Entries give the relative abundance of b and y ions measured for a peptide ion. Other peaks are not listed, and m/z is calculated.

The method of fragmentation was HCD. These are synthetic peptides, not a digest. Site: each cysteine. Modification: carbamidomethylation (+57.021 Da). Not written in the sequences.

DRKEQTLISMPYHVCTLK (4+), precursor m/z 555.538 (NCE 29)
509.263 ... 100 (y8++)
674.841 ... 77 (y11++)
618.299 ... 69 (y10++)
147.113 ... 54 (y1)
620.344 ... 46 (y5)
379.205 ... 38 (y6++)
436.235 ... 38 (b7++)
757.403 ... 38 (y6)
1017.519 ... 38 (y8)
379.693 ... 31 (b6++)
492.777 ... 31 (b8++)
536.293 ... 31 (b9++)
521.275 ... 23 (y4)
533.936 ... 23 (b13+++)
574.783 ... 23 (y9++)
601.814 ... 23 (b10++)
731.872 ... 23 (b12++)
657.331 ... 15 (b5)
731.383 ... 15 (y12++)
260.197 ... 8 (y2)
329.169 ... 8 (b5++)
529.273 ... 8 (b4)
653.985 ... 8 (b16+++)
871.463 ... 8 (b7)
920.466 ... 8 (y7)

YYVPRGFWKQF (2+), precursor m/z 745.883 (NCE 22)
663.343 ... 100 (b10++)
1197.620 ... 78 (b9)
327.134 ... 50 (b2)
1065.563 ... 46 (y8)
294.145 ... 38 (y2)
533.285 ... 22 (y8++)
582.819 ... 19 (y9++)
426.202 ... 17 (b3)
1069.525 ... 17 (b8)
599.314 ... 15 (b9++)
1164.631 ... 13 (y9)
422.240 ... 10 (y3)
883.446 ... 10 (b7)
166.086 ... 9 (y1)
608.319 ... 7 (y4)
664.351 ... 7 (y10++)
679.356 ... 4 (b5)

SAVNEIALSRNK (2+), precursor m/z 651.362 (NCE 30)
688.410 ... 100 (y6)
801.494 ... 59 (y7)
1044.580 ... 47 (y9)
572.328 ... 33 (y10++)
159.076 ... 32 (b2)
617.373 ... 32 (y5)
504.289 ... 29 (y4)
930.537 ... 28 (y8)
522.793 ... 27 (y9++)
501.230 ... 24 (b5)
258.145 ... 22 (b3)
147.113 ... 10 (y1)
372.188 ... 10 (b4)
261.156 ... 7 (y2)
417.257 ... 7 (y3)
614.314 ... 6 (b6)
465.772 ... 5 (y8++)
607.846 ... 5 (y11++)
1143.648 ... 5 (y10)
685.352 ... 4 (b7)
1041.569 ... 4 (b10)
1155.612 ... 4 (b11)
521.288 ... 3 (b10++)
401.251 ... 1 (y7++)

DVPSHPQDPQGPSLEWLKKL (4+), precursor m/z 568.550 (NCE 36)
215.103 ... 100 (b2)
260.197 ... 71 (y2)
686.365 ... 71 (y18+++)
132.102 ... 64 (y1)
698.403 ... 64 (y12++)
585.848 ... 57 (y10++)
557.337 ... 50 (y9++)
388.292 ... 36 (y3)
868.473 ... 36 (y15++)
687.455 ... 21 (y5)
1170.688 ... 21 (y10)
465.938 ... 14 (y12+++)
501.376 ... 14 (y4)
625.004 ... 14 (y16+++)
816.498 ... 14 (y6)
1113.667 ... 14 (y9)
344.231 ... 7 (y5++)
579.317 ... 7 (y15+++)

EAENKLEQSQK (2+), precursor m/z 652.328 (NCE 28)
732.389 ... 100 (y6)
587.807 ... 92 (y10++)
619.305 ... 70 (y5)
552.288 ... 68 (y9++)
487.767 ... 64 (y8++)
147.113 ... 51 (y1)
860.484 ... 45 (y7)
974.527 ... 45 (y8)
362.203 ... 43 (y3)
490.262 ... 43 (y4)
942.453 ... 24 (b8)
572.267 ... 14 (b5)
814.394 ... 13 (b7)
1029.485 ... 13 (b9)
330.130 ... 12 (b3)
685.352 ... 12 (b6)
1103.569 ... 12 (y9)
201.087 ... 11 (b2)
275.171 ... 11 (y2)